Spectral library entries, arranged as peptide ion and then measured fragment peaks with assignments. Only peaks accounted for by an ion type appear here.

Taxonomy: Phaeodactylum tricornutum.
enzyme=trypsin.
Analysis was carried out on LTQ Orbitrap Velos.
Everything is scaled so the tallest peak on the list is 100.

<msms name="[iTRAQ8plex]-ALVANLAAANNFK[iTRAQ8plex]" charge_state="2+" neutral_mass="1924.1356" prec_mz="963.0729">
<x>186.087 229.093 285.155 299.172 300.131 305.210 348.253 376.247 451.314 461.336 489.331 560.405 588.399 598.383 659.436 712.425 745.484 773.479 809.444 826.469 858.564 886.565 897.506 957.599 968.542 1028.639 1039.583</x>
<relInt>4.9 3.2 3.1 5.2 2.4 14.5 8.5 100.0 23.0 17.3 67.7 11.1 39.4 9.1 20.4 6.9 3.7 33.9 2.5 6.0 4.3 15.8 6.0 13.3 5.6 6.5 4.8</relInt>
<assignment>"internal AN" "internal NN" "internal VAN" "internal ANL" "internal ANN" "cleaved tag" "a1" "b1" "y1" "a2" "b2" "a3" "b3" "y2" "b4" "y3" "a5" "b5" "y4-NH3" "y4" "a6" "b6" "y5" "b7" "y6" "b8" "y7"</assignment>
</msms>
Estimated confidence: almost certain

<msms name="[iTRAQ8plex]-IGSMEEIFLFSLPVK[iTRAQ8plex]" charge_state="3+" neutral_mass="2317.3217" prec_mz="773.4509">
<x>102.055 169.133 197.129 233.165 259.092 261.159 310.211 324.222 418.295 451.317 550.386 647.438 693.389 760.528 822.425 847.558 951.475 994.618 1064.560 1211.626 1324.705 1540.785</x>
<relInt>6.7 11.2 9.8 6.1 4.7 5.6 4.3 19.5 12.2 32.2 10.9 100.0 5.3 8.1 9.4 10.7 55.6 7.9 59.3 38.5 11.1 7.2</relInt>
<assignment>"imm E" "internal PV-CO" "internal PV" "internal IF-CO" "internal EE" "internal IF" "internal LPV" "y3²⁺" "b1" "y1" "y2" "y3" "b4" "y4" "b5" "y5" "b6" "y6" "b7" "b8" "b9" "b11-H2O"</assignment>
</msms>
Estimated confidence: almost certain

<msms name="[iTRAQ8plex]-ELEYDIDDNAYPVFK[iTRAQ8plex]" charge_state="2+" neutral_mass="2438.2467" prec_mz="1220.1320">
<x>136.075 169.133 197.128 201.123 229.117 243.134 261.122 305.211 344.196 406.256 408.135 416.140 434.252 451.314 519.341 547.337 598.382 648.383 676.378 794.504 811.451 839.442 936.457 954.469 957.565 1067.550 1182.586 1297.606 1411.658 1482.684</x>
<relInt>17.5 10.8 11.9 3.9 3.5 3.1 3.9 13.0 2.8 8.8 3.5 5.0 100.0 27.1 9.7 34.7 24.0 9.2 50.3 36.4 5.2 18.4 5.9 60.5 5.3 15.9 8.3 18.1 14.9 14.7</relInt>
<assignment>"imm Y" "internal PV-CO" "internal PV" "internal DI-CO" "internal DI" "internal LE" "internal YP" "cleaved tag" "internal PVF" "a1" "internal EYD" "internal DDNA" "b1" "y1" "a2" "b2" "y2" "a3" "b3" "y4" "a4" "b4" "b5-H2O" "b5" "y5" "b6" "b7" "b8" "b9" "b10"</assignment>
</msms>
Estimated confidence: almost certain

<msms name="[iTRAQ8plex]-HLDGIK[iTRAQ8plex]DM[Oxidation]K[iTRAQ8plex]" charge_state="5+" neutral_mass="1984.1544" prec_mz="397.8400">
<x>110.071 221.637 267.679 278.179 299.677 305.208 335.693 364.204 385.036 385.236 385.437 420.746 424.932 442.268 451.314 463.275 512.290 718.436 727.399</x>
<relInt>21.0 30.4 9.5 7.9 6.2 26.6 17.6 35.3 52.7 55.7 21.7 15.2 26.0 24.0 61.5 100.0 9.0 8.1 6.1</relInt>
<assignment>"imm H" "b1²⁺" "y2-CH4SO²⁺" "b2²⁺" "y2²⁺" "cleaved tag" "b3²⁺" "b4²⁺" "prec-CH4SO⁵⁺" "prec-CH4SO⁵⁺ M+1" "prec-CH4SO⁵⁺ M+2" "b5²⁺" "b6³⁺" "b1" "y1" "b7³⁺" "b8³⁺" "internal DGIK[iTRAQ8plex]" "b4"</assignment>
</msms>
Estimated confidence: almost certain